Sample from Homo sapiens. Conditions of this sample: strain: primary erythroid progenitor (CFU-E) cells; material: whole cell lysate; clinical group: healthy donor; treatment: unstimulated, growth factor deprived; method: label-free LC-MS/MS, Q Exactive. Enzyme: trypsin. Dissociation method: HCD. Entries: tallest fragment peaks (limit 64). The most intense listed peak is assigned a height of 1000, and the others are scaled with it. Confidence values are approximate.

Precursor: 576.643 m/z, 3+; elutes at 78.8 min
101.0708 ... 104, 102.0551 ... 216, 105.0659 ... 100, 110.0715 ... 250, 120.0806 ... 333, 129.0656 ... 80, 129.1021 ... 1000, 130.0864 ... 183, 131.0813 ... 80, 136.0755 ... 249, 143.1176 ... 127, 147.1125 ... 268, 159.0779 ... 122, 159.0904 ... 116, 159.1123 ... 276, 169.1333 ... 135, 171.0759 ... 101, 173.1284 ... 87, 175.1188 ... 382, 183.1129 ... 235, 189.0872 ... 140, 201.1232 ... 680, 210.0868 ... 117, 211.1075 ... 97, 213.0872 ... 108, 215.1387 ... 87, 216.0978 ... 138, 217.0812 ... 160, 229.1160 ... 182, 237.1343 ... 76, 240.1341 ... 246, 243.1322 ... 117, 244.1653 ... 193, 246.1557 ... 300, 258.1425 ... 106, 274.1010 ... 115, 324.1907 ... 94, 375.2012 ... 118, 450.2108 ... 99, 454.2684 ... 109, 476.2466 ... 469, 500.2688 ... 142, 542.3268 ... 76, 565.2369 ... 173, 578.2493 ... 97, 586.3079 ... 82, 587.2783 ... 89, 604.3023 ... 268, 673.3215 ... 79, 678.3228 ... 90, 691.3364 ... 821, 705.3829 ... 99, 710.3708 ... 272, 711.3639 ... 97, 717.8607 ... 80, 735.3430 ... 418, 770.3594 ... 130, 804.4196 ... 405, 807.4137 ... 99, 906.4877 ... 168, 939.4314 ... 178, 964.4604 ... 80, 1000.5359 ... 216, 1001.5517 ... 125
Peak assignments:
immonium Q 101.0708
a1 102.0551
y1 175.1188
a2 201.1232
b2-H2O 211.1075
internal-LE-CO 215.1387
internal-SQ 216.0978
b2 229.1160
internal-EK-H2O 240.1341
internal-LE 243.1322
y2 246.1557
internal-EK 258.1425
b3-H2O 324.1907
y3 375.2012
internal-KQ[Deamidated]PV 454.2684
y4 476.2466
internal-LEKQ[Deamidated] 500.2688
y5-NH3 587.2783
y5 604.3023
y6-H2O 673.3215
y6 691.3364
b6-H2O 710.3708
b6-NH3 711.3639
y7 804.4196
b7-H2O 807.4137
b8-H2O 906.4877
y9 1000.5359
Peptide: EVLEKQ[Deamidated]PVLSQTEAR
How sure: 0.99
Modified residues: deamidation on Q6; Backbone bonds with an ion: 9 of 14; Order not shown by the fragments: E1-V2, L3-Q6, P7-V8